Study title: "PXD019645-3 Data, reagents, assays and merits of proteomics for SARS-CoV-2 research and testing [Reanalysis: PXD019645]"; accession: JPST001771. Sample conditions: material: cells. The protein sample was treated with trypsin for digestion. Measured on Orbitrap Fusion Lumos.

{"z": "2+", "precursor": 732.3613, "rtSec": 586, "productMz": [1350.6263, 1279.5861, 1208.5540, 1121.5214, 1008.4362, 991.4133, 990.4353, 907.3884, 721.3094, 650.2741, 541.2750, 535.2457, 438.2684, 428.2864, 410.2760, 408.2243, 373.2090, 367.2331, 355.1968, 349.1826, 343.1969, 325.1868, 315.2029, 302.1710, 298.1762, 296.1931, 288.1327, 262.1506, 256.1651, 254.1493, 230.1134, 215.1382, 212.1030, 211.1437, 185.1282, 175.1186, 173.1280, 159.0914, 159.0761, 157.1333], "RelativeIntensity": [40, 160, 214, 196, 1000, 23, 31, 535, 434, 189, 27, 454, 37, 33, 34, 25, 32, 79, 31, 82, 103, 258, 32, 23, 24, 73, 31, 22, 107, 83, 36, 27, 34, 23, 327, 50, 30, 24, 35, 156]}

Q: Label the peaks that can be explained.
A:
mz,ion
175.1186,y1 +R
262.1506,y2 +S
349.1826,y3 +S
535.2457,y5 +GE
650.2741,y6 +D
721.3094,y7 +A
907.3884,y8 +W
1008.4362,y9 +T
1121.5214,y10 +I
1208.5540,y11 +S
1279.5861,y12 +A
1350.6263,y13 +A
185.1282,b2 +LA
256.1651,b3 +A
343.1969,b4 +S
991.4133,y9-NH3
325.1868,b4-H2O
438.2684,b5-H2O
157.1333,a2
315.2029,a4
159.0761,int. AS
212.1030,int. AAS-H2O
215.1382,int. IT
230.1134,int. AAS
288.1327,int. TW
302.1710,int. SIT
373.2090,int. ASIT
159.0914,immonium W

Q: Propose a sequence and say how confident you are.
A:
#1 LAASITWADGESSR - very high, 99%

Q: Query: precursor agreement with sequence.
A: With a calculated m/z of 732.3599, the error comes to +1.9 ppm.